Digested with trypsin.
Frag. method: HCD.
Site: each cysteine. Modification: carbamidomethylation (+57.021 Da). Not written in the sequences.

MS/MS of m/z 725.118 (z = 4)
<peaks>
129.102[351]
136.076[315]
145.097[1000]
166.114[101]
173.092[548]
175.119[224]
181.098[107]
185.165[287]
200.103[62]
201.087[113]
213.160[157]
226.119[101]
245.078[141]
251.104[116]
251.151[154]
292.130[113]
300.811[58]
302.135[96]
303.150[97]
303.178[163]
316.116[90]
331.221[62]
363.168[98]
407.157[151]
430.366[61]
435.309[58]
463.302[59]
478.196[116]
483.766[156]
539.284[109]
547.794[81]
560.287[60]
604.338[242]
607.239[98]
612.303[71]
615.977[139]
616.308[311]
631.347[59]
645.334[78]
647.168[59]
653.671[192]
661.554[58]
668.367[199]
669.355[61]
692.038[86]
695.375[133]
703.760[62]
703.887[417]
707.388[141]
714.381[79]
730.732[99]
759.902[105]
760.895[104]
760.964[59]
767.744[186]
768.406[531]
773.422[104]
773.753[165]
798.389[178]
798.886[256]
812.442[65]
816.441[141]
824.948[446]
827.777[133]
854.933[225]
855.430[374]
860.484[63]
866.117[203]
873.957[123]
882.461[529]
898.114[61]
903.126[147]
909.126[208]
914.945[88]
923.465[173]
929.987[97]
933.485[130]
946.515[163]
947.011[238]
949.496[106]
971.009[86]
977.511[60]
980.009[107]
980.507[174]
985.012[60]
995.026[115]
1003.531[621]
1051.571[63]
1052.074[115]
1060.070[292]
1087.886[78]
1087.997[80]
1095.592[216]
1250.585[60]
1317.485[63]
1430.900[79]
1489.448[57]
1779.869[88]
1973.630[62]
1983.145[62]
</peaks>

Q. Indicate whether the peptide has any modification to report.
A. The answer is no.

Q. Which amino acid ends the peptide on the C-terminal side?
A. R, arginine.

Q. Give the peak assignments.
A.
175.119,y1
303.178,y3
483.766,y9(2+)
547.794,y10(2+)
604.338,y11(2+)
668.367,y12(2+)
703.887,y13(2+)
768.406,y14(2+)
824.948,y15(2+)
882.461,y16(2+)
946.515,y17(2+)
631.347,y17(3+)
1003.531,y18(2+)
669.355,y18(3+)
1060.070,y19(2+)
1095.592,y20(2+)
730.732,y20(3+)
773.422,y21(3+)
827.777,y22(3+)
866.117,y23(3+)
909.126,y24(3+)
173.092,b2
302.135,b3
812.442,y8-NH3
949.496,y9-NH3
539.284,y10-NH3(2+)
695.375,y13-NH3(2+)
759.902,y14-NH3(2+)
816.441,y15-NH3(2+)
873.957,y16-NH3(2+)
995.026,y18-NH3(2+)
1051.571,y19-NH3(2+)
145.097,a2
200.103,int. QA
201.087,int. AE
245.078,int. ED
292.130,int. YQ
316.116,int. AED
363.168,int. YQA
407.157,int. DYQ
478.196,int. DYQA
136.076,Y immonium
773.753,y21(3+)+i
947.011,y17(2+)+i
1052.074,y19-NH3(2+)+i

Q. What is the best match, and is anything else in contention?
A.
  TAEDYQALNKDIEAQLQHAGLREAGR [confident]

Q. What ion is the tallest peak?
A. The m/z 145.097 peak is a2, meaning the first 2 residues (TA), charge 1+, minus CO.